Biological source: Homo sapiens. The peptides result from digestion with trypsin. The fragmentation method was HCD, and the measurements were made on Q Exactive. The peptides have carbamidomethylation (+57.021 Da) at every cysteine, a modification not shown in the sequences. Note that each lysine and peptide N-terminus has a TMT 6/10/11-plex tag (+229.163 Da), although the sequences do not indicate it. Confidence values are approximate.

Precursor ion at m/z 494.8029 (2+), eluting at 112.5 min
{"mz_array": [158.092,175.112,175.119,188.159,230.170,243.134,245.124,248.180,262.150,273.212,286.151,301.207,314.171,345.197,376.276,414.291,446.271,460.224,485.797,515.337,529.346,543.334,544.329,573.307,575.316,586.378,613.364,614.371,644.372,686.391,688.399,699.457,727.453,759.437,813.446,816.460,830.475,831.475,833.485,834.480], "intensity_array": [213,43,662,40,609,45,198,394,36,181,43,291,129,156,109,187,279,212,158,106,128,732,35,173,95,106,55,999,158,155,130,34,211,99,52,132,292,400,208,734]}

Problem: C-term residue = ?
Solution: Arginine, written R.

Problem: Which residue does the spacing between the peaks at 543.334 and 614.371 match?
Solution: The gap equals 71.037 and corresponds to alanine (A), which has a residue mass of 71.037.

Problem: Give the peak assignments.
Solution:
175.119,y1
262.150,y2
446.271,y4
575.316,y5
688.399,y6
301.207,b1
414.291,b2
543.334,b3
614.371,b4
727.453,b5
158.092,y1-NH3
245.124,y2-NH3
273.212,a1
515.337,a3
586.378,a4
699.457,a5
485.797,p-H2O(2+)
243.134,LE internal
314.171,LEA internal
230.170,cleaved tag

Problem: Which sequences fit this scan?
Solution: ALEAISR, near certain

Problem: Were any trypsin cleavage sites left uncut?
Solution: None.

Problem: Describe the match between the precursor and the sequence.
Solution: Against the calculated m/z of 494.8031, the error is -0.3 ppm.

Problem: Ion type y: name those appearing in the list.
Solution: y1, y2, y4, y5 and y6.

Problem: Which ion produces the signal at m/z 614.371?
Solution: That peak, m/z 614.371, is b4: the first 4 residues (ALEA), charge 1+.